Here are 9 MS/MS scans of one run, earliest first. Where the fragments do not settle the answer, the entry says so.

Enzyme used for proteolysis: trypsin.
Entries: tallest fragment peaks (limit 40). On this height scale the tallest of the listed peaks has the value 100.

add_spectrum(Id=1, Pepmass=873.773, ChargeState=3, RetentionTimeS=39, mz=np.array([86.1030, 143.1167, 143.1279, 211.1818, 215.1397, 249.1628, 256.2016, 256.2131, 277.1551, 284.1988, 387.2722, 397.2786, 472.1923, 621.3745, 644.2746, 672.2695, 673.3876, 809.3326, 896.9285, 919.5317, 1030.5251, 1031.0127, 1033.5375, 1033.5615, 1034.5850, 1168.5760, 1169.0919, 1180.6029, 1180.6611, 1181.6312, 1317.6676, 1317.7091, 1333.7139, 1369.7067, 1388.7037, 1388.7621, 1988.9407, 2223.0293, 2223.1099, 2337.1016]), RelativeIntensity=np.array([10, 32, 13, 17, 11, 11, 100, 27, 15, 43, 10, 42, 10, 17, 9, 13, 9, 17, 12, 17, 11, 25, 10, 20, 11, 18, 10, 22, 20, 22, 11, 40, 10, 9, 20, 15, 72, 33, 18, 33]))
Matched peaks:
387.2722 y3
621.3745 y5
919.5317 y8
1033.5615 y9
1180.6611 y10
1317.7091 y11
1388.7621 y12
896.9285 y15²⁺
1988.9407 y17
1030.5251 y18²⁺
2223.0293 y19
1168.5760 y20²⁺
284.1988 b2
397.2786 b3
143.1167 a1
256.2016 a2
277.1551 int(LY)
672.2695 int(PVC(cam)DEA)
Potential peptides:
#1 (cam)-LILYAPVC(cam)DEAHFNNAIAYLVR	moderate, 70%
#2 none of these	very low, 30%
Observed mass: 2618.297 Da

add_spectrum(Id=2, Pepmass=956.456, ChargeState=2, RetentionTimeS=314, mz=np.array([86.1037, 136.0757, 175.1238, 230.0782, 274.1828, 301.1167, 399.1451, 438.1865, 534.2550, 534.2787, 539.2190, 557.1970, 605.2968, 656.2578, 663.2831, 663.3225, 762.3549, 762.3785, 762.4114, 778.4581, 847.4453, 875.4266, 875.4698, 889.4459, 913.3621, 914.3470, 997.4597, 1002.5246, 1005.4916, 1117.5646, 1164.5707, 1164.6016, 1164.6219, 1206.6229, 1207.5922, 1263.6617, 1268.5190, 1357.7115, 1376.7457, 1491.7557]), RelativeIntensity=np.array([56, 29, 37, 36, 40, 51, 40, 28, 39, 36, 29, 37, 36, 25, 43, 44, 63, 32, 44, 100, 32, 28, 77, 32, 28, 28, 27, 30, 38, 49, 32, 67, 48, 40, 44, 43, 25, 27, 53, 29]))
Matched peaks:
663.3225 y6
847.4453 y8
1207.5922 y12
230.0782 b2
301.1167 b3
Potential peptides:
#1 DNASFGIFGGVAIGGN(deam)TWK	very low, 25%
#2 DNASFGIFGGVAIGGNTWK isolated at M+1	very low, 15%
#3 none of these	low, 60%
Deamidation and a 13C precursor both add about 1 Da.
Observed mass: 1910.897 Da

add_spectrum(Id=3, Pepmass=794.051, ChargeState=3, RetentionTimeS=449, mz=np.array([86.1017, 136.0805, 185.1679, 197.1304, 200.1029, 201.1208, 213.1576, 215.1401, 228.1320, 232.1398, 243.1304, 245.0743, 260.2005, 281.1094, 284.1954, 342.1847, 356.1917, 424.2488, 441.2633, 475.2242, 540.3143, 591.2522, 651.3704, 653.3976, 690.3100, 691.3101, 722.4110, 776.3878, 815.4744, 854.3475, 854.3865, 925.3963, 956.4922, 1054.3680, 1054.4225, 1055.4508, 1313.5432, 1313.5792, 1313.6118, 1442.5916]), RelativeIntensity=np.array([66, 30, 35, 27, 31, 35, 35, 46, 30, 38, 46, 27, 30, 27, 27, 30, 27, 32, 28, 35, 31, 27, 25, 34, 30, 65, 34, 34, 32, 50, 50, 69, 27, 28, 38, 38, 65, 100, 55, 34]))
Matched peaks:
232.1398 y2
475.2242 y4
854.3475 y7
925.3963 y8
213.1576 b2
284.1954 b3
653.3976 b7
185.1679 a2
Potential peptides:
#1 LVAAINAVTSETGVEAYTDQN(deam)GR	high, 90%
PTMs: deamidation on N21
Observed mass: 2379.131 Da

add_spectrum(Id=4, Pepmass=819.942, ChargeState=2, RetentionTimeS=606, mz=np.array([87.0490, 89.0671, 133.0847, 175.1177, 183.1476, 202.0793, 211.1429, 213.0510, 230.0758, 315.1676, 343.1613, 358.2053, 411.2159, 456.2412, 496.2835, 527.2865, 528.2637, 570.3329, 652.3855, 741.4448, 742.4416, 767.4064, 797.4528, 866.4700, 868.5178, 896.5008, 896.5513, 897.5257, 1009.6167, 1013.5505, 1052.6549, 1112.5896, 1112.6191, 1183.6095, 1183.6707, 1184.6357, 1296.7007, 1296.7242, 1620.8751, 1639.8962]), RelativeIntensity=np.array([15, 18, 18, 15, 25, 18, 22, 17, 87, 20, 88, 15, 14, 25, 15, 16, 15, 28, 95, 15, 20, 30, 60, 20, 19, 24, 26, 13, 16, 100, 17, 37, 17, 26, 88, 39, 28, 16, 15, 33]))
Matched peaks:
175.1177 y1
652.3855 y5
767.4064 y6
866.4700 y7
1013.5505 y8
1112.6191 y9
1183.6707 y10
1296.7242 y11
230.0758 b2
343.1613 b3
456.2412 b4
527.2865 b5
213.0510 b2-NH3
202.0793 a2
315.1676 a3
Potential peptides:
#1 DNLIAVFVDH(cam)GLLR	moderate, 70%
#2 none of these	very low, 30%
Observed mass: 1637.869 Da

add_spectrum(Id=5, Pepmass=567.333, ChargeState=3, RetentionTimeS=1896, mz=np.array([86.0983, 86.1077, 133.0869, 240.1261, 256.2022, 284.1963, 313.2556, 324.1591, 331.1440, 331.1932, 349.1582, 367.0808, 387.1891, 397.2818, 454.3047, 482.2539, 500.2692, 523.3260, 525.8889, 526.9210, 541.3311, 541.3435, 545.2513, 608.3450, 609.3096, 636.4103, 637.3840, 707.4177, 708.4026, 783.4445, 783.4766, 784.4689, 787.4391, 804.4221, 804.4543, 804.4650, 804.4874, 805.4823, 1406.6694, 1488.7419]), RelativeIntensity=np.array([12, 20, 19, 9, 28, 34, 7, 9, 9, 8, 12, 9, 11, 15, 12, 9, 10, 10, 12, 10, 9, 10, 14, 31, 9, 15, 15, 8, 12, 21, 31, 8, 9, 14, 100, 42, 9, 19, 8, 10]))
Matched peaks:
608.3450 y5
707.4177 y6
804.4650 y7
284.1963 b2
397.2818 b3
454.3047 b4
541.3311 b5
783.4766 b7
787.4391 y7-NH3
523.3260 b5-H2O
636.4103 b6-H2O
256.2022 a2
387.1891 int(GSLE)
86.0983 imm. L/I
Potential peptides:
#1 (cam)-LIIGSLEIPVFNSIK	moderate, 75%
#2 none of these	very low, 25%
Observed mass: 1698.977 Da

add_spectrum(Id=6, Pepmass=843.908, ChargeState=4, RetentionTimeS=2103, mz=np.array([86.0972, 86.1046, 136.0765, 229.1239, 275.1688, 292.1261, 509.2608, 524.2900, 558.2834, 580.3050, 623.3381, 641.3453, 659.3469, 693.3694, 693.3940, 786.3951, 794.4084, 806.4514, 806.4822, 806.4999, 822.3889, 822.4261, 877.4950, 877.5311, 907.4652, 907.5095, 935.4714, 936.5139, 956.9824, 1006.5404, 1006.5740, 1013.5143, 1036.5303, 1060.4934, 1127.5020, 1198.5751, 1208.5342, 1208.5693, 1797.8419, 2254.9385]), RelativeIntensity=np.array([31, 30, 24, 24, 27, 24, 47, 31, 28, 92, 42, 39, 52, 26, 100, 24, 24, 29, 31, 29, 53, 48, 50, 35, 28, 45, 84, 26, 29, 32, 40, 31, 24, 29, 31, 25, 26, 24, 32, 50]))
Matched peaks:
275.1688 y3
509.2608 y5
580.3050 y6
693.3940 y7
806.4822 y8
877.5311 y9
1006.5404 y10
659.3469 b6
822.4261 b7
935.4714 b8
1036.5303 b9
1208.5693 b11
1127.5020 b21²⁺
641.3453 b6-H2O
794.4084 a7
292.1261 int(SFG)
86.0972 imm. L/I
136.0765 imm. Y
Potential peptides:
#1 (cam)-RVSSATYITGDDDKDLASADDIEALIASFGAK	very low, 25%
#2 none of these	moderate, 75%
Observed mass: 3371.603 Da

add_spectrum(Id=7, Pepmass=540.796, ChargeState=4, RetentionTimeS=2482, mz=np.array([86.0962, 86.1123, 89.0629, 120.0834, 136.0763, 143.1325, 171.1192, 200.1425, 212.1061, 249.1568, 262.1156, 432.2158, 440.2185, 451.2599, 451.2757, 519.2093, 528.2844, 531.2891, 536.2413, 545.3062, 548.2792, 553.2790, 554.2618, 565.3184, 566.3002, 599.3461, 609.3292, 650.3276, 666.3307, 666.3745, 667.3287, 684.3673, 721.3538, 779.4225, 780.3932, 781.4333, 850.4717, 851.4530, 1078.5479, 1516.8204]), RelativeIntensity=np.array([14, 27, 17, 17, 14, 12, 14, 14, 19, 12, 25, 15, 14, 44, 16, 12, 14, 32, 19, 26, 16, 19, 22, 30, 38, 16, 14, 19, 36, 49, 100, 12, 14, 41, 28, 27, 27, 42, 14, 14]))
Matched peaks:
451.2599 y3
565.3184 y4
779.4225 y6
850.4717 y7
1516.8204 y13
531.2891 b5
548.2792 y4-NH3
86.0962 imm. L/I
120.0834 imm. F
136.0763 imm. Y
Potential peptides:
#1 VAVFNLPDLNNLAITNYIR	very low, 35%
#2 VAVFNLPNLNNLAITN(deam)YIR	very low, 15%
#3 VAVFNLPNLNNLAITN(deam)YLR	very low, 15%
#4 none of these	very low, 35%
Observed mass: 2159.155 Da

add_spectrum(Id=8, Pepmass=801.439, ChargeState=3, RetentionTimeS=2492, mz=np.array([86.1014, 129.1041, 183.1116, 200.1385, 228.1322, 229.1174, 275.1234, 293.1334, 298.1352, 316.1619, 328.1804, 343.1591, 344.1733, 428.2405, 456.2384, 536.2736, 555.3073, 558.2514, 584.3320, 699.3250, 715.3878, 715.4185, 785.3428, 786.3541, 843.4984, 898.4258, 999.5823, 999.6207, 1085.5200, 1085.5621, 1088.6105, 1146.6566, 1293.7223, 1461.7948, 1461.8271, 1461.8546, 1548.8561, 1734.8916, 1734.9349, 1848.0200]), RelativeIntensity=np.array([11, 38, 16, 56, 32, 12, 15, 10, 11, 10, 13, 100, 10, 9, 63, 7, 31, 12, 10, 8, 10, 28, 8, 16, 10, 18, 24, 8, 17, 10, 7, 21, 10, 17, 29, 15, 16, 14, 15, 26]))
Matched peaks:
715.4185 y6
843.4984 y7
999.6207 y9
1146.6566 y10
1293.7223 y11
1461.8271 y13
1548.8561 y14
1734.9349 y15
1848.0200 y16
228.1322 b2
343.1591 b3
456.2384 b4
555.3073 b5
129.1041 a1
200.1385 a2
229.1174 int(DL)
316.1619 int(PAF)
Potential peptides:
#1 (cam)-VADLVLWSPAFFGVKPNMIIK	moderate, 70%
#2 none of these	very low, 30%
Observed mass: 2401.295 Da

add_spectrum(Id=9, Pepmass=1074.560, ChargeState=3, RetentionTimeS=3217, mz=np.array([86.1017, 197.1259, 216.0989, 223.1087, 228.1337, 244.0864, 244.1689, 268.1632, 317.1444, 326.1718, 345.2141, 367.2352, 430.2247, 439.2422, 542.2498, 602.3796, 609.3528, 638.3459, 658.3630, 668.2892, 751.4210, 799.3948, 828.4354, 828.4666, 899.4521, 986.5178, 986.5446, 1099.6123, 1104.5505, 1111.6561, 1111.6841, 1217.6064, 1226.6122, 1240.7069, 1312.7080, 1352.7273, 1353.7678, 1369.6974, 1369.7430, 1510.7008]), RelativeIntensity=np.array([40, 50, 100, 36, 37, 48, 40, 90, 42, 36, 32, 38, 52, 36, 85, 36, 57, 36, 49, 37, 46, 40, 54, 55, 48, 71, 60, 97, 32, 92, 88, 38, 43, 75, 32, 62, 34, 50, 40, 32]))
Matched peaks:
658.3630 y6
828.4666 y8
986.5446 y10
1099.6123 y11
1312.7080 y13
1369.7430 y14
542.2498 b5
799.3948 b8
1226.6122 b12
1352.7273 y14-NH3
668.2892 b7-H2O
1510.7008 b15-NH3
1217.6064 b25-NH3²⁺
216.0989 a2
228.1337 int(GLG)
Potential peptides:
#1 (cam)-DALNASGLKPSDVDSVILGNVLSAGLGQNIAR	very low, 35%
#2 none of these	moderate, 65%
Observed mass: 3220.658 Da